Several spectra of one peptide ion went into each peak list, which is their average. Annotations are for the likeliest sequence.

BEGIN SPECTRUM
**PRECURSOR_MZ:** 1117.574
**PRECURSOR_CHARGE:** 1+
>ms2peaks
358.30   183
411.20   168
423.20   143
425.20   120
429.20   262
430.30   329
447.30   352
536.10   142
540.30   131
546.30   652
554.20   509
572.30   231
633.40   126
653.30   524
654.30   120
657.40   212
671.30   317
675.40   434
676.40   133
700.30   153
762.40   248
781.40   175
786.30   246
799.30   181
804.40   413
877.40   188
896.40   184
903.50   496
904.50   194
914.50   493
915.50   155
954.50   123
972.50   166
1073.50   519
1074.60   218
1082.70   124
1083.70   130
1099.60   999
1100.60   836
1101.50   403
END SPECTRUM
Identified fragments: y4 at 447.30 | y5 +V at 546.30 | y6 +E at 675.40 | y7 +E at 804.40 | y8 +V at 903.50 | b5 at 572.30 | b6 +V at 671.30 | b7 +Q at 799.30 | b8 +D at 914.50 | y4-H2O at 429.20 | y4-NH3 at 430.30 | y6-H2O at 657.40 | y7-H2O at 786.30 | b5-H2O at 554.20 | b6-H2O at 653.30 | b7-H2O at 781.40 | b8-H2O at 896.40 | p-H2O at 1099.60 | b6-H2O isotope at 654.30 | y6 isotope at 676.40 | y8 isotope at 904.50 | b8 isotope at 915.50
Suggested sequence: TIVEEVQDGK (confidence 99%)
Modified residues: none
Intensity explained: 65%
Backbone bonds with an ion: 7 of 9

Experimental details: Organism: Rattus norvegicus. Spectra were acquired by CID fragmentation. Fragment masses are of low resolution, good to about 0.5 m/z.